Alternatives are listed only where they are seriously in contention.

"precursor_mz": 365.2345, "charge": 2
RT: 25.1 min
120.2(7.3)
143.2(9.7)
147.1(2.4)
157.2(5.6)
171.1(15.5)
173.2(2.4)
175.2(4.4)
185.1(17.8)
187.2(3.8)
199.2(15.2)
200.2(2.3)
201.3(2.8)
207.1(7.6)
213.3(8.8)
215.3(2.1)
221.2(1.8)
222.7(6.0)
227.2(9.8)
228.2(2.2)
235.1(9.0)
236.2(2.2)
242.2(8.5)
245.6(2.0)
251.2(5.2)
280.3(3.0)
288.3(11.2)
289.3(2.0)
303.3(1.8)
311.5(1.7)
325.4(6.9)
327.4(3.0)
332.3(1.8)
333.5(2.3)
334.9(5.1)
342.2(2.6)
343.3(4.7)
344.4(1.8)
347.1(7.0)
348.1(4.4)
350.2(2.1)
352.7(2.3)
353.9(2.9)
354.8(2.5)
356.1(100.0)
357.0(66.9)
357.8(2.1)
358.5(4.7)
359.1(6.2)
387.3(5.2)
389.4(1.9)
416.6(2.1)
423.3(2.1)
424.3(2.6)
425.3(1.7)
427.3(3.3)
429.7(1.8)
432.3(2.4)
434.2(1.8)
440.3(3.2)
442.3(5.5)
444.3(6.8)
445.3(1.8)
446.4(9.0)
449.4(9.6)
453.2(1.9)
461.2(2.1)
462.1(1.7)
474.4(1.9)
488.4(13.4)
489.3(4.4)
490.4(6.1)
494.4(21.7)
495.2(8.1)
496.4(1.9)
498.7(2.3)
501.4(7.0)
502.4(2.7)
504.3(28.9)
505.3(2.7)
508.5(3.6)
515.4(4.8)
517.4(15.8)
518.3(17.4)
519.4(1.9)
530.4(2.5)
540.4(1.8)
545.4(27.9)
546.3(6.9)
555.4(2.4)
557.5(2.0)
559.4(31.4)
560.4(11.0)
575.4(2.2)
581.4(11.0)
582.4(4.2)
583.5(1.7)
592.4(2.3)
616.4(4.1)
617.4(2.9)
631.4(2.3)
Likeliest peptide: GLATVIR [about even, 60%]
Interpreted peaks: 143.2 (a2), 171.1 (b2), 175.2 (y1), 242.2 (b3), 288.3 (y2), 356.1 (precursor-18^2), 387.3 (y3), 424.3 (b5-18), 442.3 (b5), 488.4 (y4), 489.3 (y4 iso1), 555.4 (b6), 559.4 (y5), 560.4 (y5 iso1)

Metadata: Sample origin: Rattus norvegicus. Sample details: material: neonatal rat cardiomyocytes, membrane protein fraction. Cleavage enzyme: trypsin. MS/MS acquired on Orbitrap Fusion Lumos. Expect fragment mass errors of up to 0.5 m/z.